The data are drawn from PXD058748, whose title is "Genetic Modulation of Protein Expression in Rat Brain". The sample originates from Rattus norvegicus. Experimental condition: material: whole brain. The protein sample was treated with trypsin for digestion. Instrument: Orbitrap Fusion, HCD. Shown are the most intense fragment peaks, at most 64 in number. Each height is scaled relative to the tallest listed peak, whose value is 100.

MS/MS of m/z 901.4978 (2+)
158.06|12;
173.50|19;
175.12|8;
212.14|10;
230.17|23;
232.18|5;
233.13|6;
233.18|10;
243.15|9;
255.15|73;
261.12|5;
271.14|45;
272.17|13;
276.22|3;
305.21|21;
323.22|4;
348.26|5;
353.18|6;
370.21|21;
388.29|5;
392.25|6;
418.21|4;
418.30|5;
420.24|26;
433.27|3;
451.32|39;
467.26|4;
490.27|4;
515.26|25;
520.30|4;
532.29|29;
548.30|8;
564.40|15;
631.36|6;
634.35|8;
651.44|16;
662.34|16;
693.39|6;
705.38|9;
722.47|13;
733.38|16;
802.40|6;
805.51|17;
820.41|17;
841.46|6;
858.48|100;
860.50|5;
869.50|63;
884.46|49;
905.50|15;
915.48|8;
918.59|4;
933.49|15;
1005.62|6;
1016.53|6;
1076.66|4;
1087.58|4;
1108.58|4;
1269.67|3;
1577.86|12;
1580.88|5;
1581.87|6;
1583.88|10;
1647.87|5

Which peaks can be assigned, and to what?
451.32: y1 +K[TMTpro]
564.40: y2 +L
651.44: y3 +S
722.47: y4 +A
869.50: y5 +M[Oxidation]
420.24: b1 +[TMTpro]-D
548.30: b2 +Q
662.34: b3 +N
733.38: b4 +A
820.41: b5 +S
933.49: b6 +I
805.51: y5-CH4SO
918.59: y6-CH4SO
1005.62: y7-CH4SO
1076.66: y8-CH4SO
802.40: b5-H2O
915.48: b6-H2O
1016.53: b7-CH4SO
392.25: a1
520.30: a2
634.35: a3
705.38: a4
905.50: a6
305.21: cleaved tag

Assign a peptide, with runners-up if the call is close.
[TMTpro]-DQNASIM[Oxidation]ASLK[TMTpro] (0.99)

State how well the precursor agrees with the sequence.
The calculated m/z equals 901.5023; accordingly, the error equals -5.0 ppm.

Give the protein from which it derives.
Microtubule-associated protein 6 (Map6, Q63560), residues 791 to 801.

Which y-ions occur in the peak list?
y1, y2, y3, y4 and y5.

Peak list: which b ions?
b1, b2, b3, b4, b5 and b6.